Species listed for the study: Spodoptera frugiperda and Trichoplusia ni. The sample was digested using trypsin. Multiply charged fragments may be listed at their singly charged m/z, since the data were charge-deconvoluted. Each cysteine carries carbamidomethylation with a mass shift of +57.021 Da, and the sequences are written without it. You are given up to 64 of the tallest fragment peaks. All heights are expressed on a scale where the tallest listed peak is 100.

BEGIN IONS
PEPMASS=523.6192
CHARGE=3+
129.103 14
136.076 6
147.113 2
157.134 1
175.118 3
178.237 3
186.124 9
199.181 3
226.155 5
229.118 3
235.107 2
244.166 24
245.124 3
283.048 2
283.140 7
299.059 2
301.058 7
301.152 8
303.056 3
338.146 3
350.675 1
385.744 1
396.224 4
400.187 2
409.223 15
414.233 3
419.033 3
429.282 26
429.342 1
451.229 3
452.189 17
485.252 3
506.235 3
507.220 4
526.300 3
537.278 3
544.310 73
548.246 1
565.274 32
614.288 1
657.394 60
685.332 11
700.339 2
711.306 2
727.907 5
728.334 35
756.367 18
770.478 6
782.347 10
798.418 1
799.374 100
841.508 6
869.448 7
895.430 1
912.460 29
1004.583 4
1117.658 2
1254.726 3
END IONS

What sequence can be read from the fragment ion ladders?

The precursor's neutral mass is 1567.836 Da, given m/z 523.6192 and charge 3+.

From the C-terminus, the y series, with water plus one proton (19.018) as its origin:
y1 147.113: +128.095 = K
y2 244.166: +97.053 = P
y4 429.282: +185.116 = a gap (could be G + K, in either order)
y5 544.310: +115.028 = D
y6 657.394: +113.084 = L/I
y7 770.478: +113.084 = L/I
y8 841.508: +71.030 = A
y9 1004.583: +163.075 = Y
y10 1117.658: +113.075 = L/I
y11 1254.726: +137.068 = H
Step from the last y ion to MH+: 314.12 = a stretch of undetermined residues

b ladder, starting at 1.007 for a proton, read from the N-terminus:
b(n) 452.189: +451.182 = a stretch of undetermined residues
b(n) 565.274: +113.085 = L/I
b(n) 728.334: +163.060 = Y
b(n) 799.374: +71.040 = A
b(n) 912.460: +113.086 = L/I

What the steps support is [gap 314.12]HLYALLD[gap 185.116]PK; they leave the rest open. L stands for leucine or isoleucine, which have the same mass.

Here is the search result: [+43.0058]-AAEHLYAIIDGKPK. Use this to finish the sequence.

- [+43.0058]-AAE: calculated 314.123, observed 314.12
- GK: calculated 185.116, observed 185.116
Whole peptide: calculated 1567.836 Da, measured 1567.836.

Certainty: 90%
Matched peaks: y1 (147.113), y2 (244.166), y4 (429.282), y5 (544.310), y6 (657.394), y7 (770.478), y7++ (385.744), y8 (841.508), y9 (1004.583), y10 (1117.658), y11 (1254.726), y13++ (727.907), b4 (452.189), b5 (565.274), b5++ (283.140), b6 (728.334), b7 (799.374), b7++ (400.187), b8 (912.460), y1-H2O (129.103), y2-H2O (226.155), y5-H2O (526.300), a5 (537.278), a6 (700.339), internal GK (186.124), internal ID (229.118), internal YA (235.107), internal DGK (301.152), internal AEH (338.146), internal IDGK (414.233), internal AEHL (451.229), internal HLYA (485.252), imm Y (136.076)